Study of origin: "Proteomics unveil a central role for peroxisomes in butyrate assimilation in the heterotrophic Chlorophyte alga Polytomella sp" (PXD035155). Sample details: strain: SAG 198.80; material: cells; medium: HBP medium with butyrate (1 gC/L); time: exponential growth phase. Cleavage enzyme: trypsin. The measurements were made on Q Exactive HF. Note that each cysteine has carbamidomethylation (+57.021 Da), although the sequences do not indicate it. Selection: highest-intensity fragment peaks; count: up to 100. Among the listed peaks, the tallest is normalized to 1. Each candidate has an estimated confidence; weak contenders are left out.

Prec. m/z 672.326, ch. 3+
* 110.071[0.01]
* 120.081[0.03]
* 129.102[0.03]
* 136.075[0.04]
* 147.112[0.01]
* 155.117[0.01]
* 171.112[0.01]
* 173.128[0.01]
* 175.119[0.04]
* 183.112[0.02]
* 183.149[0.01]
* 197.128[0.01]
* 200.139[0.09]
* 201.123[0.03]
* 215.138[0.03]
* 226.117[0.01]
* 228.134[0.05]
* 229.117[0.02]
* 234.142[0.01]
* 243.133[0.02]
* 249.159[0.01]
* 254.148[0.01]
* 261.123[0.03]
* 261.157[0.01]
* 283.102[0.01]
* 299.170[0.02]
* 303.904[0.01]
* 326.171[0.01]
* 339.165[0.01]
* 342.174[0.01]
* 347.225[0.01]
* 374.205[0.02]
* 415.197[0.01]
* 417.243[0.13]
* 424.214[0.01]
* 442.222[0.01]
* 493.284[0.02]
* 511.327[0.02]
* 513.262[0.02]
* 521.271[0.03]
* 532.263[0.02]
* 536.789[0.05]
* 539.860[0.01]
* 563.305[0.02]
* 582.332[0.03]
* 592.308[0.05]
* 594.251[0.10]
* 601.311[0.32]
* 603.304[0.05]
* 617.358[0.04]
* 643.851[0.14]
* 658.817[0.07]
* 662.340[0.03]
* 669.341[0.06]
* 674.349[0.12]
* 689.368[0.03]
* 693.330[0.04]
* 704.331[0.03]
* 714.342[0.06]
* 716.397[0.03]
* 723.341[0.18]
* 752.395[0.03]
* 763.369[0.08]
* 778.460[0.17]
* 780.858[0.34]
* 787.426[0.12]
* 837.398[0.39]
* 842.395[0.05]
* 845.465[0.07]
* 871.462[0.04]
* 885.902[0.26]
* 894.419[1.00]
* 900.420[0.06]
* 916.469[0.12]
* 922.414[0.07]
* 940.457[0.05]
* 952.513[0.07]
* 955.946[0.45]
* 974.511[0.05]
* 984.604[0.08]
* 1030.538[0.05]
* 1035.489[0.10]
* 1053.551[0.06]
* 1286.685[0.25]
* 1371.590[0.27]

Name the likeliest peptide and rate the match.
NLNLDEDEREALADLER 0.99

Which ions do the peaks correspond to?
175.119 -> y1, 200.139 -> a2, 201.123 -> LD-CO internal, 215.138 -> LE-CO internal, 228.134 -> b2, 229.117 -> LD internal, 243.133 -> LE internal, 342.174 -> b3, 417.243 -> y3, 532.263 -> y4, 536.789 -> y9++, 592.308 -> y10-H2O++, 601.311 -> y10++, 603.304 -> y5, 658.817 -> y11++, 714.342 -> y12-H2O++, 716.397 -> y6, 723.341 -> y12++, 780.858 -> y13++, 787.426 -> y7, 837.398 -> y14++, 885.902 -> y15-NH3++, 894.419 -> y15++, 916.469 -> y8

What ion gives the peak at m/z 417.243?
That's y3 at m/z 417.243, in other words the last 3 residues (LER), charge 1+.

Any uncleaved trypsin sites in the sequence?
Yes, 1; the enzyme did not cut after R9.

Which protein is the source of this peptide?
Uncharacterized protein (PPAR00522_LOCUS11926, A0A7S0YH06, Polytomella parva), residues 205 to 221.

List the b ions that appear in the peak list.
b2 and b3.